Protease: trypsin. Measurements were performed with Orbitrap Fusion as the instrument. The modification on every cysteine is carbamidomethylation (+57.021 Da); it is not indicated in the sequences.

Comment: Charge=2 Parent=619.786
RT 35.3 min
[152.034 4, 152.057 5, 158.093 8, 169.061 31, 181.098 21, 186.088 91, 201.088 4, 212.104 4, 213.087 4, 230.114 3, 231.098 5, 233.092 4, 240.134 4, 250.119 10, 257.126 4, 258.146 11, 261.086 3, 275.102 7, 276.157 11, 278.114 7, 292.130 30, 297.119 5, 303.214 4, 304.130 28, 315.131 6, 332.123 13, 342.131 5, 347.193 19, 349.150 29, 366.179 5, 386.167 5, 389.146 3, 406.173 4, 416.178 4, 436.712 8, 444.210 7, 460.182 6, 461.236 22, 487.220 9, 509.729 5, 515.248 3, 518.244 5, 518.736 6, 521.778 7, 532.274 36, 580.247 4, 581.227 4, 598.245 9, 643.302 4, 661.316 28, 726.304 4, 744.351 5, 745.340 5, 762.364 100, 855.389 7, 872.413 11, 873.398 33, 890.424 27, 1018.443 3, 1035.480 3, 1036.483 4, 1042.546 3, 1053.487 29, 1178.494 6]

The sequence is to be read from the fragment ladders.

Charge 2+ and m/z 619.786 put the neutral mass of the precursor at 1237.557 Da.

Take water plus a proton (19.018) as the start and read the y series from the C-terminus:
y2 276.157: +257.139 = a mass that would fit E + K, or R + T
y3 347.193: +71.036 = A
y4 461.236: +114.043 = N
y5 532.274: +71.038 = A
y6 661.316: +129.042 = E
y7 762.364: +101.048 = T
y8 890.424: +128.060 = Q
y9 1053.487: +163.063 = Y
Mass difference, last y ion to MH+: 185.08 = a mass that would fit A + N, or G + Q

The b ions, taken from the N-terminus, build up from a proton (1.007):
b2 186.088: +185.081 = a mass that would fit A + N, or G + Q
b3 349.150: +163.062 = Y

These singly charged ions give only part of the sequence: <185.081>YQTEANA<257.139>.

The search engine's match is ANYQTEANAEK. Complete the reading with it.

- AN: calculated 185.080, observed 185.081
- EK: calculated 257.138, observed 257.139
The whole peptide comes to 1237.557 Da, against 1237.557 measured.

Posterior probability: 99%
Ion assignments:
| m/z | ion |
|---|---|
| 158.093 | a(2) |
| 169.061 | b(2)-NH3 |
| 186.088 | b(2) |
| 201.088 | int(EA) |
| 212.104 | int(QT-H2O) |
| 213.087 | int(TE-H2O) |
| 230.114 | int(QT) |
| 231.098 | int(TE) |
| 250.119 | int(NY-CO) |
| 257.126 | int(ANA) |
| 258.146 | y(2)-H2O |
| 276.157 | y(2) |
| 278.114 | int(NY) |
| 292.130 | int(YQ) |
| 297.119 | int(EAN-H2O) |
| 315.131 | int(EAN) |
| 332.123 | b(3)-NH3 |
| 347.193 | y(3) |
| 349.150 | b(3) |
| 386.167 | int(EANA) |
| 406.173 | int(NYQ) |
| 416.178 | int(TEAN) |
| 436.712 | y(8)-H2O 2+ |
| 444.210 | y(4)-NH3 |
| 460.182 | b(4)-NH3 |
| 461.236 | y(4) |
| 515.248 | y(5)-NH3 |
| 518.244 | y(9)-H2O 2+ |
| 518.736 | y(9)-NH3 2+ |
| 532.274 | y(5) |
| 643.302 | y(6)-H2O |
| 661.316 | y(6) |
| 744.351 | y(7)-H2O |
| 745.340 | y(7)-NH3 |
| 762.364 | y(7) |
| 872.413 | y(8)-H2O |
| 873.398 | y(8)-NH3 |
| 890.424 | y(8) |
| 1035.480 | y(9)-H2O |
| 1036.483 | y(9)-H2O 13C |
| 1053.487 | y(9) |